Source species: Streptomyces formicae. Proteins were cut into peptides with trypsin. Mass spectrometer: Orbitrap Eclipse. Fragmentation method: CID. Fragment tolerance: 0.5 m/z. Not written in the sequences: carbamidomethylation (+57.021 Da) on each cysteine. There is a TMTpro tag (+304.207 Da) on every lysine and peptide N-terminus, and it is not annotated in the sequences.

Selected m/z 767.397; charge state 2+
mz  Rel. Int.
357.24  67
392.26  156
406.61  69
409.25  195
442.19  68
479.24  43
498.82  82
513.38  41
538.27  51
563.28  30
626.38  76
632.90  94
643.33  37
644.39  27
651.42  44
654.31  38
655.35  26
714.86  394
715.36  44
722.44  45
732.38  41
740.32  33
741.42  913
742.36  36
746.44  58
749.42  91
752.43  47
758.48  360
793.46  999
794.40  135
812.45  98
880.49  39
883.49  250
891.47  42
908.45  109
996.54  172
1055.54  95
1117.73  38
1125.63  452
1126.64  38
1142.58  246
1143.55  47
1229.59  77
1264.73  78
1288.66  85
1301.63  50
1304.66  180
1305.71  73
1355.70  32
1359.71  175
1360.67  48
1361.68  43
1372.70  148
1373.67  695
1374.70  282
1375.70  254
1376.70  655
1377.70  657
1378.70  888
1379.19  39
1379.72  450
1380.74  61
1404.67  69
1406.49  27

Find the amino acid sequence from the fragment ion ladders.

The precursor is at m/z 767.397, its charge is 2+, and its neutral mass is 1532.779 Da.

y series, C-terminal residue first, counted from water plus a proton (19.018):
y(n) 409.25: +390.23 = a gap (residues unknown)
y(n) 538.27: +129.02 = E
y(n) 651.42: +113.15 = L/I
y(n) 722.44: +71.02 = A
y(n) 793.46: +71.02 = A
y(n) 908.45: +114.99 = D
y(n) 1055.54: +147.09 = F
y(n) 1142.58: +87.04 = S
Difference between MH+ and the last y ion: 391.21 = S with the terminal +304.21

b ladder, starting at 1.007 for a proton, read from the N-terminus:
b1 392.26: +391.25 = S with the terminal +304.21
b2 479.24: +86.98 = S
b3 626.38: +147.14 = F
b4 741.42: +115.04 = D
b5 812.45: +71.03 = A
b6 883.49: +71.04 = A
b7 996.54: +113.05 = L/I
b8 1125.63: +129.09 = E
b9 1288.66: +163.03 = Y
b10 1359.71: +71.05 = A
Last b ion to MH+ minus water: 156.07 = R

Matched to SSFDAALEYAR, 1532.780 Da calc. The steps do not tell L from I, so the letters chosen there are not shown by the ladders.

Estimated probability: 99%
Fragment ions:
409.25 → y3
538.27 → y4
651.42 → y5
722.44 → y6
793.46 → y7
908.45 → y8
1055.54 → y9
1142.58 → y10
392.26 → b1
479.24 → b2
626.38 → b3
741.42 → b4
812.45 → b5
883.49 → b6
996.54 → b7
1125.63 → b8
1288.66 → b9
1359.71 → b10
891.47 → y8-NH3
758.48 → parent-H2O++
742.36 → b4 M+1
1126.64 → b8 M+1
1143.55 → y10 M+1
1360.67 → b10 M+1